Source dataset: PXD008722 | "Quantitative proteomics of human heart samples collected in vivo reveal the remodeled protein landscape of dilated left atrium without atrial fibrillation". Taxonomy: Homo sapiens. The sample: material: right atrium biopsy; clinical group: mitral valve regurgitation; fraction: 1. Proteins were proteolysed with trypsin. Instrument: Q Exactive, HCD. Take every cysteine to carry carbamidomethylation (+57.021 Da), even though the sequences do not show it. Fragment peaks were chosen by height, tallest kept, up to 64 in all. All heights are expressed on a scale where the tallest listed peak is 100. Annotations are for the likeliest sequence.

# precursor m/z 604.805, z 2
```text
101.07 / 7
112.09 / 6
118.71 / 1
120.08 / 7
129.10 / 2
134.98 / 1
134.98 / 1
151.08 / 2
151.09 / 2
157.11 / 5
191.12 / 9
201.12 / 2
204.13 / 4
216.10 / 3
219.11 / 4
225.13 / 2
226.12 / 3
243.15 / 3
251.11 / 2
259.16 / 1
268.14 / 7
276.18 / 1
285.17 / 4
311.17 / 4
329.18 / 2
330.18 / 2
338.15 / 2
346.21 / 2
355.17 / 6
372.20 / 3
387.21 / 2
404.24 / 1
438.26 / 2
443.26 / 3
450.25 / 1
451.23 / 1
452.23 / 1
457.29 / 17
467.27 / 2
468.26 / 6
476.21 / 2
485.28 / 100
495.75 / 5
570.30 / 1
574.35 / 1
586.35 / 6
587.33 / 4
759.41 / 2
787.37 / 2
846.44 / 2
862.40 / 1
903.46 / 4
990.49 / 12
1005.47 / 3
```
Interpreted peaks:
990.49 y10
191.12 a2
120.08 F immonium
112.09 R-NH3 immonium
495.75 y10^2+
204.13 y2
903.46 y9
219.11 b2
1005.47 b10
129.10 y1-H2O
759.41 y7
846.44 y8
452.23 y9^2+
Call: AFSGSGNRLDGK (90%)
Modified residues: none | Matched intensity: 22% | Cleavages seen: 5 of 11 | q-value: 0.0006 | Protein: Ubiquitin recognition factor in ER-associated degradation protein 1 (UFD1, Q92890) | Protein's organism: Homo sapiens | Precursor neutral mass: 1207.595 Da | Order taken from the database: A1-F2, G6-D10, G11-K12